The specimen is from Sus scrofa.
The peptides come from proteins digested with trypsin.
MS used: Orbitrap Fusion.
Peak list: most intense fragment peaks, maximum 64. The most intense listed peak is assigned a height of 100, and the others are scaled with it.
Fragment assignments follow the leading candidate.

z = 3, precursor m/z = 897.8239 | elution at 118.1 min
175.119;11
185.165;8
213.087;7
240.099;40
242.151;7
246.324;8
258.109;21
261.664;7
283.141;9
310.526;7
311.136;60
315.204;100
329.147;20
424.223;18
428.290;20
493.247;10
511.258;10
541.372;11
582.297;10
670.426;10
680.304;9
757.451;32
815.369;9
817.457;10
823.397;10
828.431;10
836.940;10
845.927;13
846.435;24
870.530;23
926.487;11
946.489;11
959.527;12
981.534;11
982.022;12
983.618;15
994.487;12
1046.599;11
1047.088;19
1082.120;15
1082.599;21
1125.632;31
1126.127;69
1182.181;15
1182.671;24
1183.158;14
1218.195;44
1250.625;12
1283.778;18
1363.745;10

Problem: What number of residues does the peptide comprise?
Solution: Number of residues: 25.

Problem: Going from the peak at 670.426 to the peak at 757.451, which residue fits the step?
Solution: The two peaks differ by 87.025; this matches serine (S), residue mass 87.032.

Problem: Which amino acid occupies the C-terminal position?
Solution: Lysine, symbol K.

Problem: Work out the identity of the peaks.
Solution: 315.20 y(3) +PAK | 428.29 y(4) +L | 541.37 y(5) +L | 670.43 y(6) +E | 757.45 y(7) +S | 870.53 y(8) +L | 983.62 y(9) +L | 1283.78 y(12) +TQA | 1046.60 y(19)++ | 1082.12 y(20)++ +A | 1125.63 y(21)++ +S | 1182.18 y(22)++ +L | 258.11 b(2) +EQ | 329.15 b(3) +A | 981.53 y(18)-NH3++ | 240.10 b(2)-H2O | 311.14 b(3)-H2O | 424.22 b(4)-H2O | 511.26 b(5)-H2O | 582.30 b(6)-H2O | 845.93 b(16)-H2O++ | 846.44 b(16)-NH3++ | 242.15 LQ internal | 1126.13 y(21)++ M+1

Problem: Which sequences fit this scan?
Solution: EQALSALQLEHTSTQALLSELLPAK
Posterior probability: 0.99

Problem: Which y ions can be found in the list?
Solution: y3, y4, y5, y6, y7, y8, y9, y12, y19, y20, y21 and y22.